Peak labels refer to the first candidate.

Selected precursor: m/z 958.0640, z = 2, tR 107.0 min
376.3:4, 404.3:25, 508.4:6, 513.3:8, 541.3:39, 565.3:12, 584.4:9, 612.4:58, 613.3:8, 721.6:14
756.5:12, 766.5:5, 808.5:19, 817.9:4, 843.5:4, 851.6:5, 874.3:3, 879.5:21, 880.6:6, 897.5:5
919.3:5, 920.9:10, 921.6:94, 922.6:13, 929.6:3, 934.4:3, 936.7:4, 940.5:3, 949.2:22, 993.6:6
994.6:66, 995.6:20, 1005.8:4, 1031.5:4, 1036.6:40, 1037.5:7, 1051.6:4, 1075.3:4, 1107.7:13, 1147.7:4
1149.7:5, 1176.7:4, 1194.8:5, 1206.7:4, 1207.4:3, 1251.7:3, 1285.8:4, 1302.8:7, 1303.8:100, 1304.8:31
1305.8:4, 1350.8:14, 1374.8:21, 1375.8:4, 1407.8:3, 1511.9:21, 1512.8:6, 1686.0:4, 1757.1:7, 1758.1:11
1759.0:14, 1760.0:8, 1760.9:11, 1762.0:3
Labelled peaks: y2 +GK[TMTpro] = 508.4, y3 +G = 565.3, y5 +GV = 721.6, y6 +S = 808.5, y7 +L = 921.6, y8 +N[Deamidated] = 1036.6, y9 +L = 1149.7, y10 +G = 1206.7, y11 +P = 1303.8, y12 +A = 1374.8, y13 +H = 1511.9, y13 2+ = 756.5, b1 +[TMTpro]-V = 404.3, b2 +H = 541.3, b3 +A = 612.4, b5 +PG = 766.5, b6 +L = 879.5, b7 +N[Deamidated] = 994.6, b8 +L = 1107.7, b9 +S = 1194.8, b10 +G = 1251.7, b11 +V = 1350.8, b12 +G = 1407.8, y11-H2O = 1285.8, b9-H2O = 1176.7, a1 = 376.3, a2 = 513.3, a3 = 584.4, a6 = 851.6, p-H2O 2+ = 949.2, b3 iso1 = 613.3, b6 iso1 = 880.6, y7 iso1 = 922.6, b7 iso1 = 995.6, y8 iso1 = 1037.5, y11 iso1 = 1304.8, y12 iso1 = 1375.8, y13 iso1 = 1512.8
Putative IDs:
1. [TMTpro]-VHAPGLN[Deamidated]LSGVGGK[TMTpro]: 0.98
Modifications: a TMTpro tag on the N-terminus, deamidation on N7 and a TMTpro tag on K14; Theoretical neutral mass: 1914.1184 Da; Precursor error: -2.6 ppm; Share of listed intensity explained: 84%; Bond coverage: 12 of 13; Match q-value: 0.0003; Precursor neutral mass: 1914.113 Da; Order taken from the database: G13-K14

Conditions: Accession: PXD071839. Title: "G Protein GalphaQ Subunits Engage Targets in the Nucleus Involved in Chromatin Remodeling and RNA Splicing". Origin (species): Homo sapiens. Recorded for this sample: strain: HEK293A; material: cells; extract: streptavidin pulldown of biotinylated proteins; multiplexed conditions: Galphaq(Q209L)-TurboID, Galphaq(wild type)-TurboID, TurboID-CaaX control. Digestion was done with trypsin. Run on Orbitrap Fusion, fragmented with CID. MS2 resolution: low (0.5 m/z tolerance).